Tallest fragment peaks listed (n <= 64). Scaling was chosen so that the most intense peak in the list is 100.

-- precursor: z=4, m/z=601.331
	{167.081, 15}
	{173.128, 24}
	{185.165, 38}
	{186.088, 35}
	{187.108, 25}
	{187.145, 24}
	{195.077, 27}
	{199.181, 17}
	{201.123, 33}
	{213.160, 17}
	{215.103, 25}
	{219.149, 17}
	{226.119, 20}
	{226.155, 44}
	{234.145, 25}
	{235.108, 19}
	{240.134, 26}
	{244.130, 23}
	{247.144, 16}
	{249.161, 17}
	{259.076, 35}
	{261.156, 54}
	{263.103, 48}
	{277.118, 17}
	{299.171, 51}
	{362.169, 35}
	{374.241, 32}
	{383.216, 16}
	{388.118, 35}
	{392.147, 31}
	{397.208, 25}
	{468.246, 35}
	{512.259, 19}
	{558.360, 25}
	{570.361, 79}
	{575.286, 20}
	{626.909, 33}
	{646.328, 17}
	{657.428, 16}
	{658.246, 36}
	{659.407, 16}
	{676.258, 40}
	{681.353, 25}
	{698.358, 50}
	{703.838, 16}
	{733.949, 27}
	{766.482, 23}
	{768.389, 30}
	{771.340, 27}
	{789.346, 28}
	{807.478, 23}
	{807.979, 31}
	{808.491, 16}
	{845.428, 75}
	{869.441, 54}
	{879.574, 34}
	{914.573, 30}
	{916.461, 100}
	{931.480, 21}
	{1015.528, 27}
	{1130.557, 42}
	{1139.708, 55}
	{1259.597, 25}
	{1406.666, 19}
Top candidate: QM[Oxidation]EVDGIFDVLPKKEVALLNK
Certainty: high
Could also be: none found
Mods: oxidation on M2; Calculated monoisotopic mass: 2401.2927 Da; Intensity explained: 33%; Bond coverage: 10 of 20; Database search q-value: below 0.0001; Protein: Small ribosomal subunit protein uS2 (rpsB, Q8DS11); Protein's organism: Streptococcus mutans; Observed mass: 2401.295 Da; Order not shown by the fragments: Q1-G6, D9-V10, P12-K13, K14-E15, A17-L18, N20-K21
Peak annotations: 261.156 is y2, 374.241 is y3, 558.360 is y5, 657.428 is y6, 914.573 is y8, 1139.708 is y10, 570.361 is y10++, 626.909 is y11++, 733.949 is y13++, 807.478 is y14++, 676.258 is b6, 789.346 is b7, 244.130 is y2-NH3, 259.076 is b2-NH3, 388.118 is b3-NH3, 658.246 is b6-H2O, 771.340 is b7-H2O, 362.169 is internal FDV, 807.979 is y14++ isotope
Another precursor seems to contribute: NALVFEDVAFSVEHAR, 3+, precursor 601.97. Ions: 186.088 is b2, 299.171 is b3, 383.216 is y3, 512.259 is y4, 698.358 is y6, 845.428 is y7, 916.461 is y8, 1015.528 is y9, 1130.557 is y10, 1259.597 is y11, 1406.666 is y12

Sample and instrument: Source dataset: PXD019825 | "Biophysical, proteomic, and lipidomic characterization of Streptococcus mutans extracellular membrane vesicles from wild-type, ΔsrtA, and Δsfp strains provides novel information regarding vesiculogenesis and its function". Source species: Streptococcus mutans serotype C. Sample details: material: cytoplasmic membrane; medium: Terleckyj defined medium; genotype: srtA deletion. For digestion, trypsin was used. Source instrument: Q Exactive HF.